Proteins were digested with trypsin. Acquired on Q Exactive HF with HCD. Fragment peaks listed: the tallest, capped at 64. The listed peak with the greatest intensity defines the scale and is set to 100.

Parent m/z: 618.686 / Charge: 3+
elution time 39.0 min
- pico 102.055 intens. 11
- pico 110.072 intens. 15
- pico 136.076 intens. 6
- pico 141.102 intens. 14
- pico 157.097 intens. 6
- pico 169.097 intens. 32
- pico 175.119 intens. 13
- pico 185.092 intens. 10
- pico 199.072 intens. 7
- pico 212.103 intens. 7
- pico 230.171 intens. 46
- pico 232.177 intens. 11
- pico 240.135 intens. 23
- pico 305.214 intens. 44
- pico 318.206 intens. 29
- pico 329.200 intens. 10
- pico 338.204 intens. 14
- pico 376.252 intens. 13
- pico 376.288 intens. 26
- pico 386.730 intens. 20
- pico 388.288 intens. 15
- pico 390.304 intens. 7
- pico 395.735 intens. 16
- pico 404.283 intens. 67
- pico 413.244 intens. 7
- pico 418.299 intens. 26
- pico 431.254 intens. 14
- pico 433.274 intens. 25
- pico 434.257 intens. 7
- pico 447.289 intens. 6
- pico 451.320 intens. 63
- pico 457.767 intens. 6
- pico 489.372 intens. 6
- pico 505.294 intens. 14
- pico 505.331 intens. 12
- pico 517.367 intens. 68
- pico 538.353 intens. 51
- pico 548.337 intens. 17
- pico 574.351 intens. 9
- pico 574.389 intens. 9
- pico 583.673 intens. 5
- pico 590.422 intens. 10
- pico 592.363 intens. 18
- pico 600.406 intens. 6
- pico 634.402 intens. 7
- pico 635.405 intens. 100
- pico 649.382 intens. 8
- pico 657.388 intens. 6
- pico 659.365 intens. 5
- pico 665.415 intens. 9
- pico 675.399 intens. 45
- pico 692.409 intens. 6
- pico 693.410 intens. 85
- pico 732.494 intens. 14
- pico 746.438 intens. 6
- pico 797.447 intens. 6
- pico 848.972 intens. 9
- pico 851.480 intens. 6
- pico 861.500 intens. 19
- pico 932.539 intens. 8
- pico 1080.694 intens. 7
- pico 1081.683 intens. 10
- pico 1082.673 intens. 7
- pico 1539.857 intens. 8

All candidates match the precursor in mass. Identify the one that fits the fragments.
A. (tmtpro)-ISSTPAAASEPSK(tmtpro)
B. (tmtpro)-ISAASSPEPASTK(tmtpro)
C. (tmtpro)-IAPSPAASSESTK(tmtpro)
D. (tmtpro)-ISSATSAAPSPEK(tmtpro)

A fits best. The b and y ion matches total 11 for A, 3 for B, 2 for C and 8 for D.

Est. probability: 0.99
Peak labels:
ion	m/z
E immonium	102.055
internal PA-CO	141.102
internal PS-CO	157.097
internal PA	169.097
internal PS	185.092
internal PAA	240.135
intact tag	305.214
y3++	318.206
a1+	390.304
b1+	418.299
y1+	451.320
b2+	505.331
y2+	538.353
b3-H2O+	574.351
b3+	592.363
y3+	635.405
a4+	665.415
b4-H2O+	675.399
b4+	693.410
y4-H2O+	746.438
y5+	851.480
b6+	861.500
b7+	932.539